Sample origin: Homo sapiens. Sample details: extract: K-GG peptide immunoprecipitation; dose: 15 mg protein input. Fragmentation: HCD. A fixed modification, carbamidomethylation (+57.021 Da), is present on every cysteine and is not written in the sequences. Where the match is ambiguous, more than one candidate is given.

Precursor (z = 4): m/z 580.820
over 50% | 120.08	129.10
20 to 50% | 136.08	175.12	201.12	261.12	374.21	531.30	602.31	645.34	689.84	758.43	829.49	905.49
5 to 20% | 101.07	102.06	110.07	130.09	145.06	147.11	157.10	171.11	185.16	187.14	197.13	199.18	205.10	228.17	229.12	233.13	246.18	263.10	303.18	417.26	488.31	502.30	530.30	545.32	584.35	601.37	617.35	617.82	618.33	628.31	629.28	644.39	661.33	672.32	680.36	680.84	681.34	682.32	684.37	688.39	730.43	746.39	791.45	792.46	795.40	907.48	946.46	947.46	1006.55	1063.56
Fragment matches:
905.49: y7
1006.55: y8 +T
1063.56: y9 +G
617.82: y11^2 +GN
661.33: y12^2 +S
689.84: y13^2 +G
746.39: y14^2 +L
228.17: b2 +VK
601.37: b5 +PYI
829.49: b7 +ID
680.84: y13-18^2
681.34: y13-17^2
795.40: y15-17^2
584.35: b5-17
374.21: internal PYI
602.31: internal PYIID
120.08: immonium F
136.08: immonium Y
Sequences that fit:
* VKPYIIDLGSGNGTFLN[Deamidated]NKRI (prob. 35%)
* VKPYIIDLGSGNGTFLNN[Deamidated]KRI (prob. 25%)
* VKPYIIDLGSGN[Deamidated]GTFLNNKRI (prob. 25%)
Species: Homo sapiens | Observed mass: 2319.251 Da